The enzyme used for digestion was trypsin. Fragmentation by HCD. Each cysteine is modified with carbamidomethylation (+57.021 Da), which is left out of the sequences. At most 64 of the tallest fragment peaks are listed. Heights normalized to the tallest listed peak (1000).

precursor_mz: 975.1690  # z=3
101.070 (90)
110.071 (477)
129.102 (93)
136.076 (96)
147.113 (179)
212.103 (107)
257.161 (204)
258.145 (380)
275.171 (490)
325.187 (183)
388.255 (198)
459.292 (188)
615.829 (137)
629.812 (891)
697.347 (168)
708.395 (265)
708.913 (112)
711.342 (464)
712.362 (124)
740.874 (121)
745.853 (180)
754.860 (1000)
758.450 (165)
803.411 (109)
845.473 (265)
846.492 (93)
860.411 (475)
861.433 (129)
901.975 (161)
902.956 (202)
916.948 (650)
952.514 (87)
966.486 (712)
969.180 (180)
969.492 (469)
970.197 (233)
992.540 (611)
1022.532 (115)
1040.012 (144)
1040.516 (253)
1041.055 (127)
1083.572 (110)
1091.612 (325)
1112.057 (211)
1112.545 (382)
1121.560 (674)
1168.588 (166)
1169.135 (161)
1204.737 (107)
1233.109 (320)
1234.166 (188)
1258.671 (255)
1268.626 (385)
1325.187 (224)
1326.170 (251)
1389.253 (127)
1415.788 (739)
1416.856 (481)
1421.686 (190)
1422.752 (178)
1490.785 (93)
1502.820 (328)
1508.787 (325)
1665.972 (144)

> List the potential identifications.
DSAYNTRTIVHYSPNLVFSGIEAIQK
Estimated confidence: 0.99
Close rivals: nothing close

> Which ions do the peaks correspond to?
147.11 [y1], 275.17 [y2], 388.26 [y3], 459.29 [y4], 845.47 [y8], 992.54 [y9], 1091.61 [y10], 1415.79 [y13], 708.40 [y13(2+)], 1502.82 [y14], 901.98 [y16(2+)], 1121.56 [b10], 629.81 [b11(2+)], 1421.69 [b12], 711.34 [b12(2+)], 754.86 [b13(2+)], 860.41 [b15(2+)], 916.95 [b16(2+)], 966.49 [b17(2+)], 1040.01 [b18(2+)], 1168.59 [b21(2+)], 1233.11 [b22(2+)], 1268.63 [b23(2+)], 129.10 [y1-18], 257.16 [y2-18], 258.15 [y2-17], 745.85 [b13-18(2+)], 969.49 [prec-17(3+)], 212.10 [PN internal], 325.19 [PNL internal], 101.07 [immonium Q], 110.07 [immonium H], 136.08 [immonium Y], 1040.52 [b18(2+) isotope]

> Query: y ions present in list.
y1, y2, y3, y4, y8, y9, y10, y13, y14 and y16.

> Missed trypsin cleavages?
The peptide has 1, after R7.

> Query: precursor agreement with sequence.
The calculated m/z is 975.1698, so the error is -0.8 ppm.